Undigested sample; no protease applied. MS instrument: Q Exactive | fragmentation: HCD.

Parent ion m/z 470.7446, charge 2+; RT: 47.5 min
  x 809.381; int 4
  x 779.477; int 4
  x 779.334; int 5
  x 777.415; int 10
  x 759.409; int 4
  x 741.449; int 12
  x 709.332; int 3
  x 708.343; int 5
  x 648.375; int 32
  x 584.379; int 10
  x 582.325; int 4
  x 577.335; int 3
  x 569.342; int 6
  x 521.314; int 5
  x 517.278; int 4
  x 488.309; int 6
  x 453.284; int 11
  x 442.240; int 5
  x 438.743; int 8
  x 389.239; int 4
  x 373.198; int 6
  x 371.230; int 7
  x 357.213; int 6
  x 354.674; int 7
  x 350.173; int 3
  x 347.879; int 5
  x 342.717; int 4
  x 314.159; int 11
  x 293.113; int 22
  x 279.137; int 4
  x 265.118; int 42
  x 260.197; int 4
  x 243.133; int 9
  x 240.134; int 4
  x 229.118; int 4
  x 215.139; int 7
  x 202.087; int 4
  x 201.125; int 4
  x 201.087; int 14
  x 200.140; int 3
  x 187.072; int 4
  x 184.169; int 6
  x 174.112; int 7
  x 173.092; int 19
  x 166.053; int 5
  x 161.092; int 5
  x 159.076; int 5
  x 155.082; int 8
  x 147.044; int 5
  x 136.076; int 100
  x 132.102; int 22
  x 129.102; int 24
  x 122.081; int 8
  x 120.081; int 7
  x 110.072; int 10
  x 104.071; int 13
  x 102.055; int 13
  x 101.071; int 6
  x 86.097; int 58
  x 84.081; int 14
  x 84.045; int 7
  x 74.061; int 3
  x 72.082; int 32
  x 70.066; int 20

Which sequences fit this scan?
{"YEAKVAM[Oxidation]L": "confident"}

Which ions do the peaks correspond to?
mz,ion
132.102,y1
279.137,y2
350.173,y3
577.335,y5
648.375,y6
777.415,y7
293.113,b2
809.381,b7
215.139,y2-CH4SO
584.379,y6-CH4SO
759.409,y7-H2O
265.118,a2
438.743,parent-CH4SO(2+)
173.092,internal EA-CO
200.140,internal AK
201.087,internal EA
72.082,Imm-V
84.045,Imm-E-H2O
84.081,Imm-K-NH3
86.097,Imm-L/I
102.055,Imm-E
136.076,Imm-Y

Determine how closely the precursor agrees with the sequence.
We calculate m/z 470.7441, so the error is +1.2 ppm.

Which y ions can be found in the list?
y1, y2, y3, y5, y6 and y7.